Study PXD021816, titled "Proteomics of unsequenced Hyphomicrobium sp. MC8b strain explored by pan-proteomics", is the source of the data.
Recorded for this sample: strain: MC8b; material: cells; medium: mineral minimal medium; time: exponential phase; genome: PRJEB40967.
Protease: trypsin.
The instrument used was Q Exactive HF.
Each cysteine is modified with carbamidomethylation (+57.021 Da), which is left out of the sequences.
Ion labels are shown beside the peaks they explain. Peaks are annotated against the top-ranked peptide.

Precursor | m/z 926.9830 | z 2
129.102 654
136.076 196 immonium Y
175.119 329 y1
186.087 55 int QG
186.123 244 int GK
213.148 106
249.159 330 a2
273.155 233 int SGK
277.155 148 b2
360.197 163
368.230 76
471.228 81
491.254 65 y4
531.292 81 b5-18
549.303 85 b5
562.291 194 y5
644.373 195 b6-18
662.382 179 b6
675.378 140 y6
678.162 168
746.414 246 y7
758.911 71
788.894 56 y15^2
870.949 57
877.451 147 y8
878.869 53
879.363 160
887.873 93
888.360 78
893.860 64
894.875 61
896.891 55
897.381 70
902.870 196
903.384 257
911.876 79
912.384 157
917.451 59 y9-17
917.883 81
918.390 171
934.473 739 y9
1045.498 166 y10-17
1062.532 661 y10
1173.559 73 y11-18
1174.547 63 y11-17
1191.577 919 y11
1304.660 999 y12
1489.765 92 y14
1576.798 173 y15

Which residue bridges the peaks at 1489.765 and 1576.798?
The gap is 87.033, which matches serine (S), residue mass 87.032.

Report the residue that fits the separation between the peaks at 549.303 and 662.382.
The difference is 113.079, which corresponds to leucine or isoleucine (L/I), residue mass 113.084.

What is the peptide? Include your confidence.
IYSGKLEQGMALANTTR - very strong, 99%